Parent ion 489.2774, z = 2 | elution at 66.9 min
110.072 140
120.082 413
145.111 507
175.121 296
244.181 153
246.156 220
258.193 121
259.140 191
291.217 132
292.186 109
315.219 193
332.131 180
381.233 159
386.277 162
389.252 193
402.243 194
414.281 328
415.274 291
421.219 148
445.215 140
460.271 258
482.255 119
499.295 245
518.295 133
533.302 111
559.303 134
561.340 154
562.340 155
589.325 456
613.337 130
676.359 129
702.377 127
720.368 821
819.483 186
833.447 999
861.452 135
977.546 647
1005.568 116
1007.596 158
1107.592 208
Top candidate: (itraq4)-IMAELTR
Certainty: strong
Elemental formula: C39[13C]3H76N11[15N]O12S; Calculated monoisotopic mass: 976.5497 Da; Mass error: -9.7 ppm; Explained intensity: 34%; Bonds covered: 4 of 6; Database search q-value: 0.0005; From protein: Phosphoenolpyruvate carboxylase (ppc, A0A2W1K3S2); Protein positions: 699-705; Protein's organism: Acidithiobacillus ferrooxidans; Observed mass: 976.540 Da; Order not shown by the fragments: M2-A3, L5-T6
Peak annotations:
110.072 140 unassigned
120.082 413 unassigned
145.111 507 cleaved tag
175.121 296 y1
244.181 153 unassigned
246.156 220 unassigned
258.193 121 b1
259.140 191 y2-NH3
291.217 132 unassigned
292.186 109 unassigned
315.219 193 unassigned
332.131 180 internal MAE
381.233 159 unassigned
386.277 162 unassigned
389.252 193 y3
402.243 194 unassigned
414.281 328 unassigned
415.274 291 unassigned
421.219 148 unassigned
445.215 140 internal MAEL
460.271 258 b3
482.255 119 unassigned
499.295 245 unassigned
518.295 133 y4
533.302 111 unassigned
559.303 134 unassigned
561.340 154 unassigned
562.340 155 unassigned
589.325 456 b4
613.337 130 unassigned
676.359 129 unassigned
702.377 127 unassigned
720.368 821 y6
819.483 186 unassigned
833.447 999 unassigned
861.452 135 unassigned
977.546 647 unassigned
1005.568 116 unassigned
1007.596 158 unassigned
1107.592 208 unassigned

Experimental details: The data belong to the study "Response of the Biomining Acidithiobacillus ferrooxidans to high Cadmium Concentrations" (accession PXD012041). Organism(s): Acidithiobacillus ferrooxidans ATCC 53993. Sample details: strain: ATCC 53993; material: cells; itraq mix: control (114), adapted to 100 mM CdSO4 (115), 60 min shock in 75 mM CdSO4 (116). The digest was prepared with trypsin. Instrument for these spectra: TripleTOF 5600.